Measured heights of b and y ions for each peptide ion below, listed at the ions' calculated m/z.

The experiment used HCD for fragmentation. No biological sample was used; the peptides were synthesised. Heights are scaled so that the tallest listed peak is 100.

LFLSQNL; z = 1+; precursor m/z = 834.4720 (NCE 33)
132.102 [5%] = y(1)
246.145 [26%] = y(2)
261.160 [100%] = b(2)
374.203 [7%] = y(3)
374.244 [21%] = b(3)
461.235 [5%] = y(4)
461.276 [5%] = b(4)
574.320 [4%] = y(5)
589.334 [5%] = b(5)
703.377 [5%] = b(6)
721.388 [2%] = y(6)

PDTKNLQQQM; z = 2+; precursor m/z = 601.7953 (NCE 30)
150.058 [43%] = y(1)
213.087 [80%] = b(2)
278.117 [53%] = y(2)
314.135 [29%] = b(3)
406.175 [23%] = y(3)
442.230 [31%] = b(4)
463.241 [51%] = b(8)^2
527.270 [76%] = b(9)^2
556.273 [40%] = b(5)
669.357 [60%] = b(6)
797.415 [100%] = b(7)
925.474 [75%] = b(8)
990.504 [29%] = y(8)
1105.531 [38%] = y(9)

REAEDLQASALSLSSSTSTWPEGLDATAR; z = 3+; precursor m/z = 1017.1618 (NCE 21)
175.119 [2%] = y(1)
246.156 [3%] = y(2)
347.204 [4%] = y(3)
418.241 [3%] = y(4)
465.238 [11%] = y(9)^2
500.738 [1%] = b(9)^2
533.268 [6%] = y(5)
536.257 [5%] = b(10)^2
558.278 [10%] = y(10)^2
592.799 [5%] = b(11)^2
601.258 [2%] = b(5)
636.315 [5%] = b(12)^2
646.352 [1%] = y(6)
692.857 [2%] = b(13)^2
702.841 [1%] = y(13)^2
703.373 [5%] = y(7)
714.342 [3%] = b(6)
736.373 [7%] = b(14)^2
779.889 [1%] = b(15)^2
823.405 [2%] = b(16)^2
832.416 [3%] = y(8)
833.389 [1%] = y(16)^2
842.400 [4%] = b(7)
873.929 [3%] = b(17)^2
913.437 [6%] = b(8)
917.445 [3%] = b(18)^2
929.469 [100%] = y(9)
967.969 [4%] = b(19)^2
1000.469 [5%] = b(9)
1025.508 [1%] = y(20)^2
1061.008 [10%] = b(20)^2
1071.506 [8%] = b(10)
1109.535 [1%] = b(21)^2
1115.548 [22%] = y(10)
1184.591 [9%] = b(11)
1202.567 [2%] = b(23)^2
1216.596 [11%] = y(11)
1259.109 [2%] = b(24)^2
1271.623 [4%] = b(12)
1303.628 [10%] = y(12)
1384.707 [5%] = b(13)
1404.675 [6%] = y(13)
1471.739 [3%] = b(14)
1491.707 [3%] = y(14)
1578.740 [3%] = y(15)
1645.803 [1%] = b(16)
1665.771 [4%] = y(16)

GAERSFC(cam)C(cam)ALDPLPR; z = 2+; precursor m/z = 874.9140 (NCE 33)
175.119 [2%] = y(1)
272.172 [5%] = y(2)
414.210 [2%] = b(4)
482.309 [100%] = y(4)
1267.519 [55%] = b(11)
1335.618 [1%] = y(11)
1477.656 [1%] = b(13)

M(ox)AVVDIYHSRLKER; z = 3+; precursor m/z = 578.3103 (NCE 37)
175.119 [34%] = y(1)
219.080 [36%] = b(2)
304.162 [2%] = y(2)
318.148 [29%] = b(3)
394.741 [3%] = y(6)^2
432.257 [2%] = y(3)
463.270 [8%] = y(7)^2
544.802 [16%] = y(8)^2
601.344 [100%] = y(9)^2
651.337 [1%] = b(11)^2
658.857 [54%] = y(10)^2
708.391 [95%] = y(11)^2
757.926 [57%] = y(12)^2
788.474 [2%] = y(6)
793.444 [23%] = y(13)^2

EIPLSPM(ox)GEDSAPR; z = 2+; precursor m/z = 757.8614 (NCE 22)
243.134 [2%] = b(2)
272.172 [1%] = y(2)
488.214 [3%] = y(9)^2
531.730 [3%] = y(10)^2
540.303 [3%] = b(5)
636.798 [100%] = y(12)^2
975.420 [9%] = y(9)
1062.452 [4%] = y(10)
1272.589 [3%] = y(12)

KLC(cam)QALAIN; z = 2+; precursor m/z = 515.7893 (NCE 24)
133.061 [100%] = y(1)
242.186 [4%] = b(2)
246.145 [30%] = y(2)
301.160 [2%] = b(5)^2
317.182 [5%] = y(3)
357.702 [11%] = b(6)^2
393.221 [30%] = b(7)^2
430.266 [2%] = y(4)
449.763 [8%] = b(8)^2
530.276 [4%] = b(4)
601.313 [8%] = b(5)
629.362 [3%] = y(6)
714.397 [30%] = b(6)
785.434 [98%] = b(7)
789.392 [1%] = y(7)
898.518 [70%] = b(8)
902.476 [2%] = y(8)

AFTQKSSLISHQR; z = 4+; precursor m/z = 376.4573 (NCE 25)
175.119 [10%] = y(1)
219.113 [16%] = b(2)
220.622 [13%] = y(3)^2
264.138 [21%] = y(4)^2
303.178 [16%] = y(2)
320.160 [1%] = b(3)
320.680 [15%] = y(5)^2
352.537 [2%] = y(9)^3
377.222 [9%] = y(6)^2
395.223 [4%] = y(10)^3
420.738 [11%] = y(7)^2
428.905 [100%] = y(11)^3
432.235 [9%] = b(8)^2
440.236 [24%] = y(3)
464.254 [32%] = y(8)^2
477.928 [35%] = y(12)^3
527.268 [96%] = y(4)
528.301 [57%] = y(9)^2
592.331 [7%] = y(10)^2
640.353 [27%] = y(5)
642.855 [9%] = y(11)^2
753.437 [4%] = y(6)
840.469 [7%] = y(7)
927.501 [12%] = y(8)
1055.596 [1%] = y(9)

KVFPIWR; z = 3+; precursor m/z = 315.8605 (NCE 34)
175.119 [40%] = y(1)
228.171 [3%] = b(2)
286.171 [1%] = y(4)^2
361.198 [100%] = y(2)
375.239 [32%] = b(3)
472.292 [6%] = b(4)
474.282 [16%] = y(3)
571.335 [4%] = y(4)

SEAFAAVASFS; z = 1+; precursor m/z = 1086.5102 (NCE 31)
217.082 [20%] = b(2)
253.118 [9%] = y(2)
288.119 [77%] = b(3)
411.187 [6%] = y(4)
435.187 [22%] = b(4)
506.225 [57%] = b(5)
577.262 [100%] = b(6)
676.330 [50%] = b(7)
747.367 [17%] = b(8)

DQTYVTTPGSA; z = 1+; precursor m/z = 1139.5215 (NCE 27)
177.087 [3%] = y(2)
244.093 [14%] = b(2)
331.161 [100%] = y(4)
345.140 [33%] = b(3)
432.209 [40%] = y(5)
508.204 [31%] = b(4)
533.257 [6%] = y(6)
607.272 [36%] = b(5)
632.325 [6%] = y(7)
708.320 [10%] = b(6)
809.368 [12%] = b(7)

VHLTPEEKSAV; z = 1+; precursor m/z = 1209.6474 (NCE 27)
237.135 [9%] = b(2)
350.219 [19%] = b(3)
404.250 [6%] = y(4)
451.266 [23%] = b(4)
677.362 [14%] = b(6)
759.388 [100%] = y(7)
806.404 [27%] = b(7)
860.436 [28%] = y(8)
934.499 [31%] = b(8)
973.520 [19%] = y(9)
1021.531 [11%] = b(9)
1092.568 [31%] = b(10)
1110.579 [15%] = y(10)

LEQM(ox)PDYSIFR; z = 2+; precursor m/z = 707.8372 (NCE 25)
175.119 [3%] = y(1)
243.134 [12%] = b(2)
322.187 [8%] = y(2)
371.193 [26%] = b(3)
435.271 [3%] = y(3)
449.227 [11%] = y(7)^2
518.228 [30%] = b(4)
522.303 [10%] = y(4)
522.745 [5%] = y(8)^2
586.774 [29%] = y(9)^2
651.295 [3%] = y(10)^2
685.367 [9%] = y(5)
800.394 [3%] = y(6)
893.371 [1%] = b(7)
897.446 [100%] = y(7)
1044.482 [17%] = y(8)
1172.541 [7%] = y(9)

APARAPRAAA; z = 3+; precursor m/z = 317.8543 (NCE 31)
161.092 [7%] = y(2)
169.097 [7%] = b(2)
198.621 [2%] = b(4)^2
356.714 [35%] = y(7)^2
360.717 [8%] = b(7)^2
388.230 [3%] = y(4)
392.233 [100%] = y(8)^2
396.235 [13%] = b(4)
431.754 [1%] = b(9)^2
440.759 [67%] = y(9)^2
467.272 [1%] = b(5)
485.283 [22%] = y(5)
556.320 [22%] = y(6)